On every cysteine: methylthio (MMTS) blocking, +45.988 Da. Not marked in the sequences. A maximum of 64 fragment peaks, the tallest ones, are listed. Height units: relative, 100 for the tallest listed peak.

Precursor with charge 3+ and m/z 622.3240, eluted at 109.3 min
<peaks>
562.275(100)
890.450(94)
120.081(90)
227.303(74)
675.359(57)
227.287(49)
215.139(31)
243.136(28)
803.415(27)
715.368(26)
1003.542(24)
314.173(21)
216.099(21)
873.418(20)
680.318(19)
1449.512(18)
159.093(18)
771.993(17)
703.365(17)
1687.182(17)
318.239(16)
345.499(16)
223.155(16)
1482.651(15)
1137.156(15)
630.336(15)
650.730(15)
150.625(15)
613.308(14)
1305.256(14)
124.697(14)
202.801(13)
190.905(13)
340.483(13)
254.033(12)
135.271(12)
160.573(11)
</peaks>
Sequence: LEALSNSFISQISGGWR
Est. probability: 99%
Mods: none
Elemental formula: C83H129N23O26
Mass error: +1.2 ppm
Bonds covered: 8 of 16
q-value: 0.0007
Source protein: Ultraviolet-B receptor UVR8 (UVR8, Q9FN03)
Residues: 270-286
Species: Arabidopsis thaliana
Order taken from the database: L1-E2, L4-S7, S13-R17
Peak identities:
* 562.275 = y5
* 675.359 = y6
* 803.415 = y7
* 890.450 = y8
* 1003.542 = y9
* 243.136 = b2
* 314.173 = b3
* 715.368 = b7
* 873.418 = y8-NH3
* 215.139 = a2
* 216.099 = int(SQ)
* 120.081 = F immonium
* 159.093 = W immonium

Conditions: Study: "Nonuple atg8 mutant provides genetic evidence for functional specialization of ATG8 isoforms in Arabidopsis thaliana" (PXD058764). The sample material stems from Arabidopsis thaliana. Sample conditions: strain: Col-0; material: seedlings, 7-day-old; extract: streptavidin pull-down of biotinylated proteins, on-bead trypsin digest. Digest: trypsin. The measurements used Orbitrap Exploris 480 as the mass spectrometer and HCD for fragmentation.